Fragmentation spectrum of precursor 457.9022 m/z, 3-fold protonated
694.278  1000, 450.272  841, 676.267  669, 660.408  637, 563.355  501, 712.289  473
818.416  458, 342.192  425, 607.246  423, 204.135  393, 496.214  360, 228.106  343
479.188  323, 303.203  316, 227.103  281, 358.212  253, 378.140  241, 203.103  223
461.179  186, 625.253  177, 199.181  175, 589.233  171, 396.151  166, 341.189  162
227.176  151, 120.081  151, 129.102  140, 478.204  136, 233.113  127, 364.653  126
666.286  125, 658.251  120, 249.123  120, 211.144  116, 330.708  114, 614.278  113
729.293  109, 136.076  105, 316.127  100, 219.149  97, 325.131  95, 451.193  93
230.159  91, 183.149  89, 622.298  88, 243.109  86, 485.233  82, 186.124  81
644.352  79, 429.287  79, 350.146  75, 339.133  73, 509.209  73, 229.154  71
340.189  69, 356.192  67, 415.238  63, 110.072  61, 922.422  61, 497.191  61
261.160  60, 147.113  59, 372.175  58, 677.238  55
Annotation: y1 (147.113), y2 (204.135), y3 (303.203), y4 (450.272), y5 (563.355), y6 (660.408), y6²⁺ (330.708), b3 (396.151), b5 (625.253), b6 (712.289), b8 (922.422), y1-H2O (129.102), y2-H2O (186.124), b3-H2O (378.140), b4-H2O (479.188), b5-H2O (607.246), b6-H2O (694.278), PI-CO internal (183.149), PI internal (211.144), IF internal (261.160), PIF internal (358.212), EHTQ internal (496.214), H immonium (110.072), F immonium (120.081)
Proposed peptides: {"EEHTQSPIFVGK": "weak, 50%", "EEHTQSPLFVGK": "weak, 50%"}
The I/L forms fit the peaks equally well.

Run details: Sample: Mus musculus. The sample: strain: CBB6F1; material: mandible (dentary); genotype: wild type; treatment: post-mortem at 21 °C; time: 24 h post-mortem. Digestion of the proteins employed trypsin. The mass spectrometer used for acquisition was Q Exactive.